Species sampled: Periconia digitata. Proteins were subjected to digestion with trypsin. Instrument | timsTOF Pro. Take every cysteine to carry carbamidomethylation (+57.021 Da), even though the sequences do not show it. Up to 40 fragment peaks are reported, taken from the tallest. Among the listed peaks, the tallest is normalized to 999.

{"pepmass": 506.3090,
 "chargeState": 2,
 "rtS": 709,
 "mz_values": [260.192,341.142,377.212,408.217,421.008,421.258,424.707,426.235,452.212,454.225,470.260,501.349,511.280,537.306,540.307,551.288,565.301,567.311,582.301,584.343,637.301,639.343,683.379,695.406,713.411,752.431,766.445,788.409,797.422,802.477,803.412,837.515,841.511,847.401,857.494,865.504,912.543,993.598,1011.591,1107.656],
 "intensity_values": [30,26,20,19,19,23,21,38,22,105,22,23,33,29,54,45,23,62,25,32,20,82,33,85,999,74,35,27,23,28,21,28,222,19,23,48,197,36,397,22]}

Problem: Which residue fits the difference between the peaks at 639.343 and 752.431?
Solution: Here the gap is 113.088, a match for leucine or isoleucine (L/I) with its residue mass of 113.084.

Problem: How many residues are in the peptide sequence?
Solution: 9 residues long.

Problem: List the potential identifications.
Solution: VAKPDQLIK
Match confidence: 0.99

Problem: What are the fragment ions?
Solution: [(260.19, "y2"), (341.14, "internal PDQ"), (421.26, "y7^2+"), (454.23, "internal PDQL"), (470.26, "internal DQLI"), (501.35, "y4"), (511.28, "b5"), (567.31, "internal PDQLI"), (639.34, "b6"), (695.41, "y6-H2O"), (713.41, "y6"), (752.43, "b7"), (837.52, "a8"), (841.51, "y7"), (865.50, "b8"), (912.54, "y8")]

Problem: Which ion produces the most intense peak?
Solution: At m/z 713.411 the ion is y6, which denotes the last 6 residues (PDQLIK), charge 1+.

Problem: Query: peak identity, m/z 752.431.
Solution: The ion observed at m/z 752.431 is b7. It represents the first 7 residues (VAKPDQL), charge 1+.